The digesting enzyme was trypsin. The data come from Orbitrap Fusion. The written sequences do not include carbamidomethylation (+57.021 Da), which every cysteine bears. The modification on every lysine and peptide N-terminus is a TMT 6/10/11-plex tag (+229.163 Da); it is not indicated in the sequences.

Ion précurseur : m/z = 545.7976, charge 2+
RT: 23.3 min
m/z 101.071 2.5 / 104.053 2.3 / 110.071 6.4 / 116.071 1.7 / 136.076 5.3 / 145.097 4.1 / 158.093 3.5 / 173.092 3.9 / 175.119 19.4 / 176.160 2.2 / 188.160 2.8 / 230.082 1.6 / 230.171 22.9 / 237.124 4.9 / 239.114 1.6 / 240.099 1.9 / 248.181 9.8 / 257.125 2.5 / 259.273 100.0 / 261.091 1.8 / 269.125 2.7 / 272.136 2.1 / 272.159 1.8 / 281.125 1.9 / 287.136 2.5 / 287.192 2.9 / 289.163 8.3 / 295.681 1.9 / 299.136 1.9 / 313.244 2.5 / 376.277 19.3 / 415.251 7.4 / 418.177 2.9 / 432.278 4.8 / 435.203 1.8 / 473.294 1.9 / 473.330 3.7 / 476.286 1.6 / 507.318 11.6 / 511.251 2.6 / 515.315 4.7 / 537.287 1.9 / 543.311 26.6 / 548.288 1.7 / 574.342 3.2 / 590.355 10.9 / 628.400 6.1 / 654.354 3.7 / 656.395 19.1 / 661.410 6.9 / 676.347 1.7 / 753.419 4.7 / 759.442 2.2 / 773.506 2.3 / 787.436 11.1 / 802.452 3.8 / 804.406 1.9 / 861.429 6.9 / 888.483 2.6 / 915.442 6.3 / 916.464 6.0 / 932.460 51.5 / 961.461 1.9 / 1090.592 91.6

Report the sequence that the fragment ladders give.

Precursor m/z 545.7976 at 2+ works out to 1089.581 Da neutral mass.

y ladder, read from the C-terminal end, beginning with water plus a proton (19.018):
y1 175.119: +156.101 = R
y3 435.203: +260.084 = a gap, perhaps E + M
y4 548.288: +113.085 = L/I
y5 676.347: +128.059 = Q
y6 804.406: +128.059 = Q
Taking the last y ion from MH+ leaves 286.18 = G with the terminal +229.16

b ladder as read from the N-terminus, with a proton (1.007) as the base:
b1 287.192: +286.185 = G with the terminal +229.16
b2 415.251: +128.059 = Q
b3 543.311: +128.060 = Q
b4 656.395: +113.084 = L/I
b5 787.436: +131.041 = M
(MH+ - H2O) less the final b ion: 285.14 = a gap, perhaps E + R, or V + W

b 787.436 plus y 175.119 differs from the neutral mass plus two protons by 129.04 = E

Sequence matched: GQQLMER (theoretical mass 1089.580 Da). These steps cannot tell L from I.

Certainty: high
Fragment annotation: 1090.592 -> precursor, 543.311 -> b3, 230.171 -> whole tag, 175.119 -> y1, 656.395 -> b4, 787.436 -> b5, 415.251 -> b2, 628.400 -> a4, 515.315 -> a3, 158.093 -> y1-17, 287.192 -> b1, 418.177 -> y3-17, 287.136 -> y2-17, 101.071 -> immonium Q, 104.053 -> immonium M, 759.442 -> a5, 537.287 -> precursor-17(2+), 804.406 -> y6, 435.203 -> y3, 676.347 -> y5, 548.288 -> y4